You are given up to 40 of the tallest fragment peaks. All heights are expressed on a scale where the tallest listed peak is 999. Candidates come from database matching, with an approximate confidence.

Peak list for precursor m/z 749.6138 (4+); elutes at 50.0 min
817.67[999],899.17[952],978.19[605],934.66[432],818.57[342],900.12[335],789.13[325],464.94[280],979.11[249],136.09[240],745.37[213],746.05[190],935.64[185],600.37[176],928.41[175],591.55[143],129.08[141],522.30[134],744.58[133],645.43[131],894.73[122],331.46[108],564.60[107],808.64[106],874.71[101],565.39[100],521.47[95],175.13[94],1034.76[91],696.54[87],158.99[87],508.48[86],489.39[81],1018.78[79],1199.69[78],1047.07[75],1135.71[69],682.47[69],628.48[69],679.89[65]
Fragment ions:
y_1 +R 175.13
y_8++ 489.39
y_11++ +QAL 645.43
y_14++ +SSI 789.13
y_15++ +G 817.67
y_16++ +Y 899.17
y_17++ +A 934.66
y_18++ +S 978.19
y_19++ +L 1034.76
y_21++ +SD 1135.71
b_8 928.41
b_8++ 464.94
b_9++ +L 521.47
b_11 +SA 1199.69
b_11++ 600.37
y_15-H2O++ 808.64
Imm-Y 136.09
Best hit: KHEALM[Oxidation]SDLSAYGSSIQALREQAQSCR (90%)
Modifications: oxidation on M6; Elemental formula: C123H203N39O44S2; Share of listed intensity explained: 60%; Species: Mus musculus; Measured neutral mass: 2994.426 Da

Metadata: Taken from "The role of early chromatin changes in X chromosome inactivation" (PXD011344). The biological material was derived from Mus musculus. Sample details: strain: TX1072 female embryonic stem cell line or derived clone; material: embryonic stem cell nuclear extract; extract: anti-FLAG immunoprecipitation, on-bead digest. The protease here was trypsin. Acquired on Orbitrap Fusion with HCD. Expect fragment mass errors of up to 0.5 m/z.